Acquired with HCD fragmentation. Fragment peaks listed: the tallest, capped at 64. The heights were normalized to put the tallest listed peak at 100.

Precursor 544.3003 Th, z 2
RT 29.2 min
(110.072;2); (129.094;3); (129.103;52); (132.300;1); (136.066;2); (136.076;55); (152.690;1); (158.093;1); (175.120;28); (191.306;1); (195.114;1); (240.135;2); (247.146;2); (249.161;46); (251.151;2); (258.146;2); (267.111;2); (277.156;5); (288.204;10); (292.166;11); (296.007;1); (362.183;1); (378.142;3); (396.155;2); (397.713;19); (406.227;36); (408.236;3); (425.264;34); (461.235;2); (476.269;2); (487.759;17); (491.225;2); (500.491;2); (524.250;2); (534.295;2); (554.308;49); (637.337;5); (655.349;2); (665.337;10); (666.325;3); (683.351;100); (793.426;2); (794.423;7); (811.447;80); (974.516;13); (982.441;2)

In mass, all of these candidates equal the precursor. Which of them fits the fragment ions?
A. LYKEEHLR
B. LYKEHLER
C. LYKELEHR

LYKEEHLR, choice A.

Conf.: 99%
Labelled peaks: 683.35 is y5, 811.45 is y6, 136.08 is immonium Y, 554.31 is y4, 249.16 is a2, 406.23 is y6++, 425.26 is y3, 175.12 is y1, 397.71 is y6-NH3++, 487.76 is y7++, 974.52 is y7, 292.17 is internal YK, 288.20 is y2, 665.34 is y5-H2O, 794.42 is y6-NH3, 277.16 is b2, 378.14 is internal EEH-H2O, 408.24 is y3-NH3, 666.33 is y5-NH3, 396.16 is internal EEH, 251.15 is internal HL, 534.30 is b4, 524.25 is internal KEEH, 110.07 is immonium H, 240.14 is internal KE-H2O, 258.15 is internal KE, 267.11 is internal EH, 158.09 is y1-NH3